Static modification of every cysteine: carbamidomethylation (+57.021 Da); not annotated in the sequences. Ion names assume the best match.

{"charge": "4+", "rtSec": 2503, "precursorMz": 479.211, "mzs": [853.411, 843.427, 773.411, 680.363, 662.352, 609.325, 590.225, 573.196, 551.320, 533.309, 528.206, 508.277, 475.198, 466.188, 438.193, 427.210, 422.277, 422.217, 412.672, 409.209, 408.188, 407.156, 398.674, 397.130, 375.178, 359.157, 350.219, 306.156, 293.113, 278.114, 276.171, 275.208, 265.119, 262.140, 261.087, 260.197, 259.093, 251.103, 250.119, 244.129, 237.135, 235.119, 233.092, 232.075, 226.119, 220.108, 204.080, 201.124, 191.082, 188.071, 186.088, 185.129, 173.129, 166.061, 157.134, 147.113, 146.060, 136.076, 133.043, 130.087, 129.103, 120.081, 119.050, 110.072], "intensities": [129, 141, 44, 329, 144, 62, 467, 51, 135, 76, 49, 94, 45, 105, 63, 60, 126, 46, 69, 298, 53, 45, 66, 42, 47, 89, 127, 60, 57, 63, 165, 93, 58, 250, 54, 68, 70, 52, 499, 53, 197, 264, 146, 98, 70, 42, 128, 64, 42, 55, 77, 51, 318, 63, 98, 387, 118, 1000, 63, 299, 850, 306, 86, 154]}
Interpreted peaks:
- 147.113: y1 +K
- 262.140: y2 +D
- 409.209: y3 +F
- 508.277: y4 +V
- 609.325: y5 +T
- 232.075: b2 +CA
- 475.198: b4 +KD
- 590.225: b5 +D
- 412.672: b7++ +PH
- 528.206: b9++ +AC
- 129.103: y1-H2O
- 130.087: y1-NH3
- 244.129: y2-H2O
- 573.196: b5-NH3
- 133.043: a1
- 204.080: a2
- 173.129: int. TV-CO
- 201.124: int. TV
- 233.092: int. YS-H2O
- 235.119: int. PH
- 251.103: int. YS
- 306.156: int. PHA
- 359.157: int. KDD
- 466.188: int. PHAC
- 110.072: immonium H
- 120.081: immonium F
- 136.076: immonium Y
Peptide candidates:
1) CAKDDPHACYSTVFDK: very high, 99%
Modified residues: only the fixed ones; Formula: C81H120N22O28S2; Theoretical neutral mass: 1912.8084 Da; Intensity explained: 61%; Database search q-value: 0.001; Species: Bos taurus; Measured neutral mass: 1912.815 Da; Termini: one end was not made by the enzyme; Stretches of unproven order: C1-A2, K3-D4, P6-H7, A8-C9, Y10-S11

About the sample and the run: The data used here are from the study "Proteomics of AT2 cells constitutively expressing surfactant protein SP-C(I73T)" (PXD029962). Sample species: Mus musculus. The digestion used trypsin. Spectra were acquired by HCD fragmentation; the instrument was Q Exactive HF.